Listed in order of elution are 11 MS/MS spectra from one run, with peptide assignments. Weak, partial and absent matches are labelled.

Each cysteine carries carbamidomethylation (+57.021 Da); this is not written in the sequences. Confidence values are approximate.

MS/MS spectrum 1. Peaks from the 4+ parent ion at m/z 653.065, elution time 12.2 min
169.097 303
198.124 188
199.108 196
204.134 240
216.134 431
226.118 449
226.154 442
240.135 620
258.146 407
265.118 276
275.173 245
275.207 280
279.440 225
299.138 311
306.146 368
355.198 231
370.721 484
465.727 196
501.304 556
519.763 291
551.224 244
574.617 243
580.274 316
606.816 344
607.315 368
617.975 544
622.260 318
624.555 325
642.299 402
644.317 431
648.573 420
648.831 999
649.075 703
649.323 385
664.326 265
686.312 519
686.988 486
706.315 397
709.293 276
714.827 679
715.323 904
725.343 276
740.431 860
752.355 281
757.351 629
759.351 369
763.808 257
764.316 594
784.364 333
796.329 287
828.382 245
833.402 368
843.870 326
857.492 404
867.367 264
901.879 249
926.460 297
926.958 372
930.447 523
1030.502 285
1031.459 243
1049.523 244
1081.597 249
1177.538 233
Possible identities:
  NPKPDKKDDDEN[+0.9840]GPKPNSDLEAGK: 90%
Monoisotopic mass: 2608.2253 Da | Backbone bonds with an ion: 10 of 23 | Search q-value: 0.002 | Source protein: Sodium channel protein type 1 subunit alpha (Scn1a, A2APX8) | Species: Mus musculus | Precursor neutral mass: 2608.231 Da
Matched peaks: y2 = 204.13, y3-NH3 = 258.15, y3 = 275.17, y9 2+ = 465.73, b9 2+ = 519.76, y12 2+ = 606.82, y12 2+ isotope = 607.32, y23 4+ = 624.56, p-H2O 4+ = 648.57, y13 2+ = 664.33, y21 3+ = 757.35, y8 = 833.40, y16 2+ = 843.87, y9 = 930.45

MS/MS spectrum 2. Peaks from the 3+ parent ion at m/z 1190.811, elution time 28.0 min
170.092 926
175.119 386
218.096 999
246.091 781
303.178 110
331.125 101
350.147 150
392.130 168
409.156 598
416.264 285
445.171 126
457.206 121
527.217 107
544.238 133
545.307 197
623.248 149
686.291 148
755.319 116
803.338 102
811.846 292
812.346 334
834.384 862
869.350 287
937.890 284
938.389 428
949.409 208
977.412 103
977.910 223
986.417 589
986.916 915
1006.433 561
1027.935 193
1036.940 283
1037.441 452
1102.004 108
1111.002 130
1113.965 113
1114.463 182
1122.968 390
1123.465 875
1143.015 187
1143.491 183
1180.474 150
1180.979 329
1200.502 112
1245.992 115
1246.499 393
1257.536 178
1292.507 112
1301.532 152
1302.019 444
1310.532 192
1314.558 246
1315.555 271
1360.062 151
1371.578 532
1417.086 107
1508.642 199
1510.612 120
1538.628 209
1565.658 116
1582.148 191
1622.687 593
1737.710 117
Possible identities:
  NMYSGGENVQMN[+0.9840]GDTPHDGGHGGGGHGDCEELQR: 90%
Monoisotopic mass: 3569.4015 Da | Backbone bonds with an ion: 24 of 33 | Source protein: Electrogenic sodium bicarbonate cotransporter 1 (Slc4a4, O88343) | Species: Mus musculus | Precursor neutral mass: 3569.411 Da
Matched peaks: y1 = 175.12, a2 = 218.10, b2 = 246.09, y2 = 303.18, SGGE internal = 331.13, PHD internal = 350.15, b3-NH3 = 392.13, b3 = 409.16, y3 = 416.26, y4 = 545.31, y13 2+ = 686.29, y16-NH3 2+ = 803.34, y16 2+ = 811.85, y16 2+ isotope = 812.35, y6 = 834.38, y17 2+ = 869.35, y18 2+ = 937.89, y18 2+ isotope = 938.39, y7 = 949.41, y19-H2O 2+ = 977.41, y19-NH3 2+ = 977.91, y19 2+ = 986.42, y19 2+ isotope = 986.92, y8 = 1006.43, y20-H2O 2+ = 1027.94, y20 2+ = 1036.94, y20 2+ isotope = 1037.44, y22-H2O 2+ = 1113.97, y22-NH3 2+ = 1114.46, y22 2+ = 1122.97, y22 2+ isotope = 1123.47, y9 = 1143.49, y23 2+ = 1180.47, y23 2+ isotope = 1180.98, y10 = 1200.50, y24 2+ = 1245.99, y11 = 1257.54, y25-NH3 2+ = 1301.53, y12 = 1314.56, y12 isotope = 1315.56, y13 = 1371.58, y14 = 1508.64, y15 = 1565.66, y16 = 1622.69, y17 = 1737.71

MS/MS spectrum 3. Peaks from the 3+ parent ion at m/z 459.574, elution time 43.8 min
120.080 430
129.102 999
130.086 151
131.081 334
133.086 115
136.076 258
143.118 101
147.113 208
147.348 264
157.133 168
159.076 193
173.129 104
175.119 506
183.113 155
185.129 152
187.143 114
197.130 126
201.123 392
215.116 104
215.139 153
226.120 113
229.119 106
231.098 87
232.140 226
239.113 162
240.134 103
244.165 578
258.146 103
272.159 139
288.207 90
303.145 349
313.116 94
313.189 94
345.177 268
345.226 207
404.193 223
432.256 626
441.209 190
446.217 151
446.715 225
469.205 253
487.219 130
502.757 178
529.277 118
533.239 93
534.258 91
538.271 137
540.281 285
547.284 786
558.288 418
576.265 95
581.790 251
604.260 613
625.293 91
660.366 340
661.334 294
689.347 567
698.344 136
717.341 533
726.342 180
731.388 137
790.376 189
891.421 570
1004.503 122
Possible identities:
  TISAITEKETHF: 99%
Monoisotopic mass: 1375.6983 Da | Backbone bonds with an ion: 9 of 11 | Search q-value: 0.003 | Source protein: Sodium- and chloride-dependent GABA transporter 3 (Slc6a11, P31650) | Species: Mus musculus | Precursor neutral mass: 1375.700 Da
Matched peaks: imm(F) = 120.08, a2 = 187.14, b2-H2O = 197.13, b2 = 215.14, ISA internal = 272.16, y2 = 303.15, y3 = 404.19, y7 2+ = 446.22, y8 2+ = 502.76, b10-NH3 2+ = 529.28, y4 = 533.24, y9 2+ = 538.27, y10 2+ = 581.79, y5 = 661.33, y6 = 790.38, y7 = 891.42, y8 = 1004.50

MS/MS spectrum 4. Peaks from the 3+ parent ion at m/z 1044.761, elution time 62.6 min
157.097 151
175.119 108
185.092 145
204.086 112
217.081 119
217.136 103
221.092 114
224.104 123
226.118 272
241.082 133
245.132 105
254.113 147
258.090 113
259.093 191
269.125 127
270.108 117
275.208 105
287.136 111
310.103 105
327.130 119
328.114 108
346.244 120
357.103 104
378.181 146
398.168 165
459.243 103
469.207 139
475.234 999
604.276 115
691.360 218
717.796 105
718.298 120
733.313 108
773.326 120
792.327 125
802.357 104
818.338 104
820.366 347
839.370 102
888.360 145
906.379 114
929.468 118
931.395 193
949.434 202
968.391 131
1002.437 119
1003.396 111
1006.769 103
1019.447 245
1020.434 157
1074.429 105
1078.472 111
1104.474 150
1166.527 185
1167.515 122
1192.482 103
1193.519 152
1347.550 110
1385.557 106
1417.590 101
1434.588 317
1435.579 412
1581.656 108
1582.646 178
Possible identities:
  GTQQASEGY[+79.9663]FSQSQEEEFAQSEEPCAK: 25%
  GTQQAS[+79.9663]EGYFSQSQEEEFAQSEEPCAK: 20%
  GTQQASEGYFS[+79.9663]QSQEEEFAQSEEPCAK: 20%
  GTQQASEGYFSQS[+79.9663]QEEEFAQSEEPCAK: 20%
The site of the modification is ambiguous.
Source protein: Drebrin (Dbn1, A0A0R4J1E3) | Species: Mus musculus | Precursor neutral mass: 3131.261 Da
Matched peaks, assuming the first: b3-H2O = 269.13, b3-NH3 = 270.11, b3 = 287.14, y3 = 378.18, b4-NH3 = 398.17, b5-NH3 = 469.21, y4 = 475.23, y5 = 604.28, y6 = 733.31, y9 = 1019.45, y10 = 1166.53

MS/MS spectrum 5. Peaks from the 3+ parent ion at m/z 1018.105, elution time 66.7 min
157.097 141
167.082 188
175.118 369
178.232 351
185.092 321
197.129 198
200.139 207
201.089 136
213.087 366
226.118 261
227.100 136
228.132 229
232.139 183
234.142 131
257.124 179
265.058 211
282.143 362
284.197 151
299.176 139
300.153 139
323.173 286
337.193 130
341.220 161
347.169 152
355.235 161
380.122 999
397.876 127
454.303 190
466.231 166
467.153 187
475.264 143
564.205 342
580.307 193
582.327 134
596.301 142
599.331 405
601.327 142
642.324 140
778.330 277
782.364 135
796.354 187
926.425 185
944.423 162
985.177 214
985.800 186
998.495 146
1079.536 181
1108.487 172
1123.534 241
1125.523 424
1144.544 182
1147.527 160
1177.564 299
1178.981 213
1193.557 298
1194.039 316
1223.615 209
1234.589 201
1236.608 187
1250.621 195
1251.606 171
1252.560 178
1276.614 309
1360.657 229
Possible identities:
  LGAGALNPGSYASLEDTS[+79.9663]DKMDGTASDDGR isolated at M+1: 25%
  LGAGALNPGSYASLEDT[+79.9663]SDKMDGTASDDGR isolated at M+1: 10%
  LGAGALNPGSYAS[+79.9663]LEDTSDKMDGTASDDGR isolated at M+1: 10%
  LGAGALNPGS[+79.9663]YASLEDTSDKMDGTASDDGR isolated at M+1: 5%
  anything else: 50%
The site of the modification is ambiguous.
Precursor neutral mass: 3051.293 Da (M+1 peak)
Matched peaks, assuming the first: y1 = 175.12, y2 = 232.14, b4 = 299.18, y3 = 347.17, b7-NH3 = 580.31, y8 = 778.33, y23-H3PO4 2+ = 1178.98

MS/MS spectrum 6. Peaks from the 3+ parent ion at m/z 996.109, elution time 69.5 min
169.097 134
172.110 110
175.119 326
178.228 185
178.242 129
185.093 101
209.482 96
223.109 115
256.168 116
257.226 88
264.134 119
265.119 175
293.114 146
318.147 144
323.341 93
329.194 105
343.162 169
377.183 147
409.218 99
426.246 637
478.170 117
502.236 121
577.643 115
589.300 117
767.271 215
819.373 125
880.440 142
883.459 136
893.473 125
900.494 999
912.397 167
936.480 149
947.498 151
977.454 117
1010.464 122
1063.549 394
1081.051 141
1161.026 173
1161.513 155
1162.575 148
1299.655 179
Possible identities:
  YSPGYCSSDSPLDS[+79.9663]PTKYPTLYPPGR isolated at M+1: 25%
  YS[+79.9663]PGYCSSDSPLDSPTKYPTLYPPGR isolated at M+1: 10%
  YSPGYCSSDS[+79.9663]PLDSPTKYPTLYPPGR isolated at M+1: 10%
  anything else: 55%
The site of the modification is ambiguous.
Precursor neutral mass: 2985.305 Da (M+1 peak)
Matched peaks, assuming the first: y1 = 175.12, a2 = 223.11, PGY internal = 318.15, y3 = 329.19, y4-NH3 = 409.22, y4 = 426.25, y5 = 589.30, y8-NH3 = 883.46, y8 = 900.49, y9 = 1063.55

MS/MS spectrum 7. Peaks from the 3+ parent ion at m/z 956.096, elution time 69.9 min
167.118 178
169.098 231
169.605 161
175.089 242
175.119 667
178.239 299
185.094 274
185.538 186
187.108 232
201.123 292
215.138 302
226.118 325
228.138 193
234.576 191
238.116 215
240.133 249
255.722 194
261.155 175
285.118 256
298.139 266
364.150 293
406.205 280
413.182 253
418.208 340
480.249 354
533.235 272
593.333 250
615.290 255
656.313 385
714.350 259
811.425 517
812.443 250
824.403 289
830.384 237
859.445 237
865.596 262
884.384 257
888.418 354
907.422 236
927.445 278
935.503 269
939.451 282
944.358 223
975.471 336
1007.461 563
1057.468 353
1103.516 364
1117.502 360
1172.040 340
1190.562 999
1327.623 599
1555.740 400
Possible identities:
  S[+79.9663]IDKTEVCPWEIHSQSLLEDENR isolated at M+1: 50%
  SIDKT[+79.9663]EVCPWEIHSQSLLEDENR isolated at M+1: 35%
The site of the modification is ambiguous.
Source protein: Metabotropic glycine receptor (Gpr158, Q8C419) | Species: Mus musculus | Precursor neutral mass: 2865.266 Da (M+1 peak)
Matched peaks, assuming the first: y1 = 175.12, b3-H3PO4 = 298.14, PWE internal = 413.18, y3 = 418.21, y4 = 533.24, y8 = 975.47, y10 = 1190.56, y11 = 1327.62

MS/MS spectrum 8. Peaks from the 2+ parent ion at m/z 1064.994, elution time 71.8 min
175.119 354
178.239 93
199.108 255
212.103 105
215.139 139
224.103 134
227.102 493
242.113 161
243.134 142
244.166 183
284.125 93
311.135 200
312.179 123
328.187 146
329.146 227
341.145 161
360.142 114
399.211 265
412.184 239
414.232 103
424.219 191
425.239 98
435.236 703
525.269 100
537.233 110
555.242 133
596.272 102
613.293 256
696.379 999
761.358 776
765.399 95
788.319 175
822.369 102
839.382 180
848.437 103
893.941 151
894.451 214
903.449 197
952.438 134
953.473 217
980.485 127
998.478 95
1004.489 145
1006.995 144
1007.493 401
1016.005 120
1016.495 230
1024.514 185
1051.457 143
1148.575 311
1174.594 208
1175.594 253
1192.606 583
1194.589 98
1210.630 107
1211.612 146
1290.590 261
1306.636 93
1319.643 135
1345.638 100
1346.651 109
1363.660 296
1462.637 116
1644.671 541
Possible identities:
  PEPSGSIGNPAASTS[+79.9663]PSLSHR: 98%
Monoisotopic mass: 2127.9586 Da | Backbone bonds with an ion: 9 of 20 | Source protein: Microtubule-associated protein 1B (Map1b, P14873) | Species: Mus musculus | Precursor neutral mass: 2127.973 Da
Matched peaks: y1 = 175.12, a2 = 199.11, PSG-H2O internal = 224.10, b2 = 227.10, PSG internal = 242.11, y2 = 312.18, PSGS internal = 329.15, y3 = 399.21, b6-H2O = 537.23, b6 = 555.24, y6 = 696.38, y7-H3PO4 = 765.40, b9-NH3 = 822.37, b9 = 839.38, y9-H3PO4 = 953.47, b11 = 1007.49, p-H3PO4 2+ = 1016.01, y10-H3PO4 = 1024.51, y9 = 1051.46, y12-H3PO4 = 1192.61, y12 = 1290.59, y13-H3PO4 = 1306.64, y14-H3PO4 = 1363.66

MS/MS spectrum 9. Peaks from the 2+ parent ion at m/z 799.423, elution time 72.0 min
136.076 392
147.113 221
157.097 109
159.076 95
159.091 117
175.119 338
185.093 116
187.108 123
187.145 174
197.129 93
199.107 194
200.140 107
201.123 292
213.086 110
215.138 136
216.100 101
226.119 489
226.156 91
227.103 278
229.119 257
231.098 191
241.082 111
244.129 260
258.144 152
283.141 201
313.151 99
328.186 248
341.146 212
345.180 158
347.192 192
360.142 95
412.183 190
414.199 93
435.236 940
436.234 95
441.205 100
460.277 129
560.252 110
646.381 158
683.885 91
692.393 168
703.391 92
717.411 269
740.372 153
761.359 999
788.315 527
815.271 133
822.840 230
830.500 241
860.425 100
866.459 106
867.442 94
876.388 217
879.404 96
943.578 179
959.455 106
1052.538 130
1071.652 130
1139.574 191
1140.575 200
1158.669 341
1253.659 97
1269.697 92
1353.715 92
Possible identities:
  DKTLSSVFNVEMVK isolated at M+1: 75%
  anything else: 25%
Precursor neutral mass: 1596.831 Da (M+1 peak)
Matched peaks: y1 = 147.11, b2-H2O = 226.12, b2-NH3 = 227.10, b2 = 244.13, b3 = 345.18, y7 = 866.46, y9 = 1052.54, y10 = 1139.57, y10 isotope = 1140.58, y12 = 1353.72

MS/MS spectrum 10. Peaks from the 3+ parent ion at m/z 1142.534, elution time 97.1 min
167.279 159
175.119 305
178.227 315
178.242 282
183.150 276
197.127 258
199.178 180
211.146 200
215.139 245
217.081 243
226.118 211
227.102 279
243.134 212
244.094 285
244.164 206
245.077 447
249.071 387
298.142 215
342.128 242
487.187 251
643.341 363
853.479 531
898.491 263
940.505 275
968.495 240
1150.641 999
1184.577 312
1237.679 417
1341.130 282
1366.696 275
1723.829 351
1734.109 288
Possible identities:
  EDSPAS[+79.9663]PPPEDSLVSLPMEESPLSPLPEELR isolated at M+1: 45%
  EDS[+79.9663]PASPPPEDSLVSLPMEESPLSPLPEELR isolated at M+1: 35%
  anything else: 20%
The site of the modification is ambiguous.
Precursor neutral mass: 3424.580 Da (M+1 peak)
Matched peaks, assuming the first: y1 = 175.12, LP-CO internal = 183.15, LP internal = 211.15, EL-CO internal = 215.14, a2 = 217.08, PE internal = 227.10, EL internal = 243.13, b2 = 245.08, PED internal = 342.13, PMEE internal = 487.19, y5 = 643.34, y7 = 853.48, y8 = 940.51, y10 = 1150.64, y11 = 1237.68, y12 = 1366.70, y15 = 1723.83

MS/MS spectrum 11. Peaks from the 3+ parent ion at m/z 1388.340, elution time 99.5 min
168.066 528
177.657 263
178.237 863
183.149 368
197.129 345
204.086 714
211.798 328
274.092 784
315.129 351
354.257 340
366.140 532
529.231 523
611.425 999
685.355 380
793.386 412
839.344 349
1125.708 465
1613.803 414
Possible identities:
  DVGGEAFY[+79.9663]PLLEDDQSNLPHSNSNNELSAAATLPLIIR isolated at M+2: 15%
  DVGGEAFYPLLEDDQS[+79.9663]NLPHSNSNNELSAAATLPLIIR isolated at M+2: 10%
  DVGGEAFYPLLEDDQSNLPHSNS[+79.9663]NNELSAAATLPLIIR isolated at M+2: 10%
  DVGGEAFYPLLEDDQSNLPHS[+79.9663]NSNNELSAAATLPLIIR isolated at M+2: 10%
  anything else: 55%
The site of the modification is ambiguous.
Precursor neutral mass: 4161.998 Da (M+2 peak)
Matched peaks, assuming the first: GGEA internal = 315.13, b6 = 529.23, y5 = 611.43, y11 = 1125.71

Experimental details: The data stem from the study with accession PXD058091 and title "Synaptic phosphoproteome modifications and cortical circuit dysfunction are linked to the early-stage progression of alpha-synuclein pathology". Sample species: Mus musculus. The enzyme used for digestion was trypsin. Spectra were recorded on Orbitrap Fusion Lumos using HCD fragmentation.